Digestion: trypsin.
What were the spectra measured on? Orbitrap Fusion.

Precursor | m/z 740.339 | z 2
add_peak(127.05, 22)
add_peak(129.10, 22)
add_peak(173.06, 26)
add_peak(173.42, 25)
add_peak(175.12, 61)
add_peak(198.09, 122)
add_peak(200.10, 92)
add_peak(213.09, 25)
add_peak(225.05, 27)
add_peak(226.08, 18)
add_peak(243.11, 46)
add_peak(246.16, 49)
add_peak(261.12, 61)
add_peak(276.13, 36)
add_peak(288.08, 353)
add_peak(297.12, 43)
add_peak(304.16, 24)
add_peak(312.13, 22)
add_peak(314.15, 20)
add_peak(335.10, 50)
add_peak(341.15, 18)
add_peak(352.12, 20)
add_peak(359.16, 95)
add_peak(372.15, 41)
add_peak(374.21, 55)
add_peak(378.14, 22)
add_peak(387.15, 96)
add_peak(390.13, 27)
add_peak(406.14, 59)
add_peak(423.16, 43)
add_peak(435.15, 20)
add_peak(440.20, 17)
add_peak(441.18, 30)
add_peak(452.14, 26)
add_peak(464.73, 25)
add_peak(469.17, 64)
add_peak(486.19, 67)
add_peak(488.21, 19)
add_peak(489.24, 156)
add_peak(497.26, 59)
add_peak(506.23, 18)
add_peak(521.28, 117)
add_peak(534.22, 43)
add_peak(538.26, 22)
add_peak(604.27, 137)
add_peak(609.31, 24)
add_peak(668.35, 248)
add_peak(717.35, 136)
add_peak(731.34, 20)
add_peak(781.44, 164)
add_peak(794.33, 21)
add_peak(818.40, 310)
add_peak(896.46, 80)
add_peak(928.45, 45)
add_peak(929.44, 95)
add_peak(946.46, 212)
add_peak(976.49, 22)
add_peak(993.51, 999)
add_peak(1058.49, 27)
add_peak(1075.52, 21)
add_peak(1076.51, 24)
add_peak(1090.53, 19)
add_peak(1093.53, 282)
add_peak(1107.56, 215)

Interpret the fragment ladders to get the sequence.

Taking the precursor at m/z 740.339 with its charge of 2+, we get a neutral mass of 1478.663 Da.

Start at 19.018 (water plus a proton) and follow the y series from the C-terminus:
y1 175.12: +156.10 = R
y2 304.16: +129.04 = E
y4 489.24: +185.08 = tentatively A + N, or G + Q, order unknown
y5 604.27: +115.03 = D
y6 717.35: +113.08 = L/I
y7 818.40: +101.05 = T
y8 946.46: +128.06 = Q
y9 1093.53: +147.07 = F
Intact peptide (MH+) less the final y ion: 386.14 = a gap of unknown composition

For the b series, read from the N-terminus and start from a proton (1.007):
b2 173.06: +172.05 = tentatively D + G, order unknown
b3 288.08: +115.02 = D
b4 387.15: +99.07 = V
b5 534.22: +147.07 = F

So far the sequence reads (172.05 Da)DVFQTLD(185.08 Da)ER, with masses in place of the unread parts. L is written for L/I.

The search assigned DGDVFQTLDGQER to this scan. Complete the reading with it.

172.05 Da is DG, whose residues add up to 172.048.
185.08 Da is GQ, whose residues add up to 185.080.
Its calculated mass is 1478.664 Da, and the precursor gives 1478.663.

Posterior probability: 99%
Peak identities: 173.06 b2 | 175.12 y1 | 288.08 b3 | 304.16 y2 | 359.16 a4 | 387.15 b4 | 464.73 y8-H2O++ | 489.24 y4 | 506.23 a5 | 534.22 b5 | 538.26 y9-H2O++ | 604.27 y5 | 717.35 y6 | 731.34 parent-H2O++ | 818.40 y7 | 928.45 y8-H2O | 929.44 y8-NH3 | 946.46 y8 | 1075.52 y9-H2O | 1076.51 y9-H2O isotope | 1093.53 y9